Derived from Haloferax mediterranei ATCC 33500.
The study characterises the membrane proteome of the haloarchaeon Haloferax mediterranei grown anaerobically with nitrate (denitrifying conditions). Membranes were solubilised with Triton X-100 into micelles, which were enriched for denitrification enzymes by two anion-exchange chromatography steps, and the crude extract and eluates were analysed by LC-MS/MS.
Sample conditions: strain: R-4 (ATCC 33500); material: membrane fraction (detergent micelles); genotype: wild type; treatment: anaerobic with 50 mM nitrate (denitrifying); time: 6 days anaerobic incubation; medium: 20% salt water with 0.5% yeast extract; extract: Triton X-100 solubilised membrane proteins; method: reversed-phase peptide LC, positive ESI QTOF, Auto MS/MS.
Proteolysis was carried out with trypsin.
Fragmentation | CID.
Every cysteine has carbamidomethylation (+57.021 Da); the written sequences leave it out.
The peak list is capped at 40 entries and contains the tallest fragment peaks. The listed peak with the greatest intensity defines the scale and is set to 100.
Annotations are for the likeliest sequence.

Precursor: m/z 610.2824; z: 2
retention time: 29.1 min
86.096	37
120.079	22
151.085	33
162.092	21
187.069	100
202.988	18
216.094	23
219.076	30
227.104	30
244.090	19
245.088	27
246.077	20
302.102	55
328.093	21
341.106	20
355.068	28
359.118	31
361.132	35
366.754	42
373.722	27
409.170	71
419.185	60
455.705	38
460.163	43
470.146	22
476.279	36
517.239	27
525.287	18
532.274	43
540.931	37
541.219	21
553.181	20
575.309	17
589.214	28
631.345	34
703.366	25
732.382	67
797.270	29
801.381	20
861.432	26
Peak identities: 86.096: imm L/I | 187.069: b2 | 216.094: a3 | 244.090: b3 | 341.106: b4-H2O | 359.118: b4 | 419.185: y3 | 470.146: b5-H2O | 517.239: y9^2 | 532.274: y4 | 589.214: b6 | 631.345: y5 | 732.382: y6 | 861.432: y7
Proposed sequence: ADGDETVLEDR (90%)
PTMs: none
Formula: C48H78N14O23
Monoisotopic mass: 1218.5364 Da
Precursor mass error: +11.3 ppm
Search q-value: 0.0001
Source protein: Cyclase (HFX_1804, I3R5J8)
Organism: Haloferax mediterranei
Precursor neutral mass: 1218.550 Da
Residues whose order the peaks leave open: A1-D2, E9-R11